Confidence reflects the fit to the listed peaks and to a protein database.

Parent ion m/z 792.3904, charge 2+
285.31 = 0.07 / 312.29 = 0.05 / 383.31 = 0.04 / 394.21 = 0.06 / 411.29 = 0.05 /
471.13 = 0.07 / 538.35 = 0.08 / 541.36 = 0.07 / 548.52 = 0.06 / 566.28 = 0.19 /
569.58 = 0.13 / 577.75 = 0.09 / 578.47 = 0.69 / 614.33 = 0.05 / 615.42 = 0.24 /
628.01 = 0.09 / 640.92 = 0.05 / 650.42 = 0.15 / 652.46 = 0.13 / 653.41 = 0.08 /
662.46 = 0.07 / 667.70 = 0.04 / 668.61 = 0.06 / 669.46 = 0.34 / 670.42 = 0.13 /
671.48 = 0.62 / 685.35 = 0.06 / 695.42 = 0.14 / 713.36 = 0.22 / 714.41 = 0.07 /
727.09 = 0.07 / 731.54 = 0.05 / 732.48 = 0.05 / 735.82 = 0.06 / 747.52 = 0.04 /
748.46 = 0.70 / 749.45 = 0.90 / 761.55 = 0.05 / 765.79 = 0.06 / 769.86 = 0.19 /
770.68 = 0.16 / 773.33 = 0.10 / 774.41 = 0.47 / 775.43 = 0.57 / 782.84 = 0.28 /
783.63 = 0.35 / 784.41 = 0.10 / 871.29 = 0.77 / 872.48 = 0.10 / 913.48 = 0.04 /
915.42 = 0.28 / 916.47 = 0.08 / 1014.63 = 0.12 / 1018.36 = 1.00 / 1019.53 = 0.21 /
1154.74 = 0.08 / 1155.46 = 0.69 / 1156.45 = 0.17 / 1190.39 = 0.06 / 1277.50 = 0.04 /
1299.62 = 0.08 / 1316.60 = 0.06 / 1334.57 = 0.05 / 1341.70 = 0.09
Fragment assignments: [(394.21, "y4"), (541.36, "y5 +F"), (669.46, "y6 +Q"), (871.29, "y8 +SD"), (1018.36, "y9 +F"), (1155.46, "y10 +H"), (578.47, "y10++"), (628.01, "y11++ +V"), (1341.70, "y12 +S"), (671.48, "y12++"), (735.82, "y13++ +E"), (566.28, "b5"), (713.36, "b6 +F"), (915.42, "b8 +SD"), (1190.39, "b10 +QF"), (1277.50, "b11 +S"), (1334.57, "b12 +G"), (652.46, "y6-NH3"), (312.29, "b3-H2O"), (411.29, "b4-H2O"), (695.42, "b6-H2O"), (1316.60, "b12-H2O"), (538.35, "a5"), (685.35, "a6"), (783.63, "parent-H2O++"), (670.42, "y6 13C"), (714.41, "b6 13C"), (872.48, "y8 13C"), (916.47, "b8 13C"), (1019.53, "y9 13C"), (1156.45, "y10 13C")]
Assignment: IESVHFSDQFSGPK[Label:13C(6)]
Conf.: confident
Elemental formula: C65[13C]6H104N18O23; Calculated monoisotopic mass: 1582.7723 Da; Mass error: -3.8 ppm; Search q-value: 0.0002; Neutral mass: 1582.766 Da; Order not shown by the fragments: S7-D8, P13-K14

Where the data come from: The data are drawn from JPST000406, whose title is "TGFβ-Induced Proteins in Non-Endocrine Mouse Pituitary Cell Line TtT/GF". Sample origin: Mus musculus. Experimental condition: strain: TtT/GF; material: cultured cells; silac mix: vehicle (light) and TGFβ (heavy); fraction: fraction 8. The proteins were cleaved with trypsin. Spectra were acquired on LTQ Orbitrap. Fragment m/z values are accurate only to about 0.5.